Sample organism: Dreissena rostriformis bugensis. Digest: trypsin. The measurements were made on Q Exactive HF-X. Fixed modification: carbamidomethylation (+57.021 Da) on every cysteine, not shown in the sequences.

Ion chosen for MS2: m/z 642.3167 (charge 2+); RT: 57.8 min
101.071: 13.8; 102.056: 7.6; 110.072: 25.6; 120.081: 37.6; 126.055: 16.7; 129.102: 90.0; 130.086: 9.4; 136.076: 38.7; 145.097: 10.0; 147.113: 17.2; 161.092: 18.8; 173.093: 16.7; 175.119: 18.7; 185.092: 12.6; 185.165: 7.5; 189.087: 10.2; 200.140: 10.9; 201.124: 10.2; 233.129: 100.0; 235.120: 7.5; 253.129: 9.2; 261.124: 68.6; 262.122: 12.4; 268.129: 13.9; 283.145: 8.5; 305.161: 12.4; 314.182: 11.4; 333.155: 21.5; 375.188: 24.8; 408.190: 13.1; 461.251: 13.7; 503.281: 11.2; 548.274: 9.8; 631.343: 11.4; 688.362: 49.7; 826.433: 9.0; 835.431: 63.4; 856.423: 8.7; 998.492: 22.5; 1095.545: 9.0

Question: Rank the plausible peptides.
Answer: TSPYFGGAKPSTA [0.99]

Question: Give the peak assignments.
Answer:
120.081	imm(F)
136.076	imm(Y)
161.092	a2
173.093	y2-H2O
189.087	b2
268.129	b3-H2O
314.182	internal GGAK
333.155	internal FGGA
375.188	y4
408.190	internal PYF
503.281	y5
548.274	y11++
631.343	y7
688.362	y8
835.431	y9
998.492	y10
1095.545	y11